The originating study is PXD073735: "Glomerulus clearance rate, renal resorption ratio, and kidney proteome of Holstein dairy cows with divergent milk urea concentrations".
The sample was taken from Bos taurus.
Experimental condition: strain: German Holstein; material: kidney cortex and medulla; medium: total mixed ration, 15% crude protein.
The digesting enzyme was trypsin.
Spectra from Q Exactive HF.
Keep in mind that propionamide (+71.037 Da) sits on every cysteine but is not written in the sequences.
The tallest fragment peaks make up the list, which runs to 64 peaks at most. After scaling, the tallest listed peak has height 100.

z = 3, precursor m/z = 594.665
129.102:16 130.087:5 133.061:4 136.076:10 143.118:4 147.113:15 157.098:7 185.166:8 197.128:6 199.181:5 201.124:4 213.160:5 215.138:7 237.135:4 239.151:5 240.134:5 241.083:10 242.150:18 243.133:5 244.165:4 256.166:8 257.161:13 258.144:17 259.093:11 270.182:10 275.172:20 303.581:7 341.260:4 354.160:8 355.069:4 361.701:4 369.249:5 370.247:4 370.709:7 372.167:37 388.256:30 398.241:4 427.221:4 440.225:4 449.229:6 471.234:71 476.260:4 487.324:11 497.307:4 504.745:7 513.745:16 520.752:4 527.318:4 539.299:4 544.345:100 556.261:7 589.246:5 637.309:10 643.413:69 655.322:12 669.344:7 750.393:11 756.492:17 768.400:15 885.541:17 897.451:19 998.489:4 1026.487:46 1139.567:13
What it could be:
1. SFHVPSLEELVGVLQK (almost certain)
Modified residues: none
Matched intensity: 91%
Cleavages seen: 12 of 15
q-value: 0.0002
Taxon: Bos taurus
Observed mass: 1780.973 Da
Termini: one end was not made by the enzyme
Assignments: y5 (544.35) | b4 (471.23) | y6 (643.41) | b9 (1026.49) | b3 (372.17) | y3 (388.26) | y2 (275.17) | b8 (897.45) | internal-LQ (242.15) | y2-NH3 (258.14) | y7 (756.49) | y8 (885.54) | b9²⁺ (513.75) | y1-H2O (129.10) | y1 (147.11) | b7 (768.40) | y2-H2O (257.16) | b10 (1139.57) | b6 (655.32) | b7-H2O (750.39) | internal-EE (259.09) | y4 (487.32) | internal-LVG (270.18) | b6-H2O (637.31) | internal-EE-H2O (241.08) | internal-VGV (256.17) | b3-H2O (354.16) | internal-LV-CO (185.17) | internal-PSLEEL (669.34) | b9-H2O²⁺ (504.75) | internal-PSLEE (556.26) | internal-VG (157.10) | internal-LE-CO (215.14) | b8²⁺ (449.23) | internal-VP (197.13) | y1-NH3 (130.09) | internal-LE (243.13) | internal-LVGV (369.25) | internal-LV (213.16) | y4²⁺ (244.17) | b8-H2O²⁺ (440.23) | internal-PSLE (427.22) | y3-H2O (370.25) | internal-GVLQ (398.24) | a9 (998.49) | internal-HV (237.14) | y5-NH3 (527.32) | internal-SL (201.12)